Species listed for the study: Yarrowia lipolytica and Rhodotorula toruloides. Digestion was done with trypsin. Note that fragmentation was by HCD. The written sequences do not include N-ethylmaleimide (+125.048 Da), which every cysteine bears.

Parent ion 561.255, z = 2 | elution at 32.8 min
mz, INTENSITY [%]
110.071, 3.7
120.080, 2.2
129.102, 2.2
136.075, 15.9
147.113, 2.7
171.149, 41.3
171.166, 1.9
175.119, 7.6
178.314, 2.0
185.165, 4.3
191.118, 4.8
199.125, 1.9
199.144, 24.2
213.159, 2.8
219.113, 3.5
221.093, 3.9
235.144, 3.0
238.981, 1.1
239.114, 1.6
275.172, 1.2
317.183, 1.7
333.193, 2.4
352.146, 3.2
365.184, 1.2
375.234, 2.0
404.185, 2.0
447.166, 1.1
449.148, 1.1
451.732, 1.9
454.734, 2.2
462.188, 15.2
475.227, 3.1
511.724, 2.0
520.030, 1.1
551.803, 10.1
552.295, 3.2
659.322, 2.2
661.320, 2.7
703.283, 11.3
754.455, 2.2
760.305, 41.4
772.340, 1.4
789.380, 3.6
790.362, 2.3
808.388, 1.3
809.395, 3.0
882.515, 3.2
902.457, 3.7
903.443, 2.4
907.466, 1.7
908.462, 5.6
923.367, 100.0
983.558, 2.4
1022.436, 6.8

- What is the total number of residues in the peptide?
  It has 9 residues.

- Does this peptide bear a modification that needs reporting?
  No, nothing to report.

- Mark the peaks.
  immonium Y at 136.08; a2 at 171.15; y1 at 175.12; b2 at 199.14; int YG at 221.09; y5^2 at 352.15; y3 at 404.19; int YGC at 449.15; y7^2 at 462.19; y4 at 475.23; y8^2 at 511.72; y5 at 703.28; y6 at 760.31; y7 at 923.37; y8 at 1022.44

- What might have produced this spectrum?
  {"VVYGCANDR": "99%"}

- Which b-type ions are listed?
  b2.

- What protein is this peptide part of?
  tRNA specific adenosine deaminase (Rt10032_c05g2497, A0A511KDM6, Rhodotorula toruloides), residues 145 to 153 (not unique: other genes encoding it, 2).